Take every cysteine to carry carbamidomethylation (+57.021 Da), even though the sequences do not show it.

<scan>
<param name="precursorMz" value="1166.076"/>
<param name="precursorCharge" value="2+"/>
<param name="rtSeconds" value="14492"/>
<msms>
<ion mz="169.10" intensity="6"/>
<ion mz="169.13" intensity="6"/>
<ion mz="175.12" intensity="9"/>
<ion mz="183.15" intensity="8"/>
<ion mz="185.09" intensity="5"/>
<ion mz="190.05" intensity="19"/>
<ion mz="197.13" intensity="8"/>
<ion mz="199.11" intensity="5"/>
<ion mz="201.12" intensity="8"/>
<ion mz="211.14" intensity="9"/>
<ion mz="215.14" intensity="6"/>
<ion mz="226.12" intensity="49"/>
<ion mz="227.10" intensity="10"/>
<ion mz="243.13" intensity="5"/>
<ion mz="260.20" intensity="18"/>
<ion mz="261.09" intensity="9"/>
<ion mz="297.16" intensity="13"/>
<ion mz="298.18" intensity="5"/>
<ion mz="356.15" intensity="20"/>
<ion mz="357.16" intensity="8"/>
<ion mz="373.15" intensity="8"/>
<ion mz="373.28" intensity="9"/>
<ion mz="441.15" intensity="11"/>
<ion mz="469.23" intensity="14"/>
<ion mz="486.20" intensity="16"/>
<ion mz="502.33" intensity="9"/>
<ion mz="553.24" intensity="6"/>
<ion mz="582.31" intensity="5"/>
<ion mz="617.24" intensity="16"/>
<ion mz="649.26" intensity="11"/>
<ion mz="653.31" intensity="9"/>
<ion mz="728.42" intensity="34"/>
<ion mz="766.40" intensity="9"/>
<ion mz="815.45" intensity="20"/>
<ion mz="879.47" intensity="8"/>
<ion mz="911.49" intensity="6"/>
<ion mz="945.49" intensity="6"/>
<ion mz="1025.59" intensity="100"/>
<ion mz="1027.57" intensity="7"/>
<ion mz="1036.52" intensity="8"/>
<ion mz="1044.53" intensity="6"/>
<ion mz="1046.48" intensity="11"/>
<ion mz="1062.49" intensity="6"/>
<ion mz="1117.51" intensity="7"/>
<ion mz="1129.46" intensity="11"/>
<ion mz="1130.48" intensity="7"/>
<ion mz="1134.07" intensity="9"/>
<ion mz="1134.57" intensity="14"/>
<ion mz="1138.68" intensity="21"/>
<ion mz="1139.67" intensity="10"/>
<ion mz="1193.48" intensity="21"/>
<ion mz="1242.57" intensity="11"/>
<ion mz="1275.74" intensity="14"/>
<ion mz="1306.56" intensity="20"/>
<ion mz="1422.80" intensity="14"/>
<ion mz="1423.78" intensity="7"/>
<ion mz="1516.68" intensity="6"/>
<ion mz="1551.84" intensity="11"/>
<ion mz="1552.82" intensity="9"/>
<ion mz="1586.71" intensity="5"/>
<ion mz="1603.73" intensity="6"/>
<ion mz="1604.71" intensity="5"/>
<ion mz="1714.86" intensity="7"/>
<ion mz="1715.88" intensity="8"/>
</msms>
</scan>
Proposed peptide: (ac)-M(ox)APQMYEFHLPLSPEELLK (almost certain)
PTMs: acetylation on the N-terminus and oxidation on M1
Elemental formula: C107H163N23O31S2
Matched intensity: 77%
Cleavages seen: 14 of 18
Protein match: Condensin complex subunit 1 (NCAPD2, Q15021)
Taxon: Homo sapiens
Measured neutral mass: 2330.137 Da
Residues the ladder does not order: P3-Q4, P11-L12, P14-E15, L18-K19
Ions assigned: 169.10 int. AP | 183.15 int. LP-CO | 185.09 int. SP | 190.05 b(1) | 199.11 int. PE-CO | 201.12 int. LS | 211.14 int. LP | 215.14 int. EL-CO | 226.12 int. PQ | 227.10 int. PE | 243.13 int. EL | 260.20 y(2) | 261.09 b(2) | 297.16 int. APQ | 298.18 int. PLS | 356.15 int. PEE | 357.16 int. PQM | 373.28 y(3) | 469.23 int. PEEL | 486.20 b(4) | 502.33 y(4) | 553.24 b(5)-CH4SO | 582.31 int. PEELL | 617.24 b(5) | 649.26 int. PQMYE | 653.31 int. PLSPEE | 728.42 y(6) | 815.45 y(7) | 1025.59 y(9) | 1134.07 parent-CH4SO²⁺ | 1134.57 parent-CH4SO²⁺ 13C | 1138.68 y(10) | 1193.48 b(9) | 1242.57 b(10)-CH4SO | 1275.74 y(11) | 1306.56 b(10) | 1422.80 y(12) | 1551.84 y(13) | 1586.71 b(13)-NH3 | 1603.73 b(13)

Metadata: Taxonomy: Homo sapiens. Sample details: material: cell line; strain: HEYA8. The peptides come from proteins digested with trypsin. Fragmentation = HCD.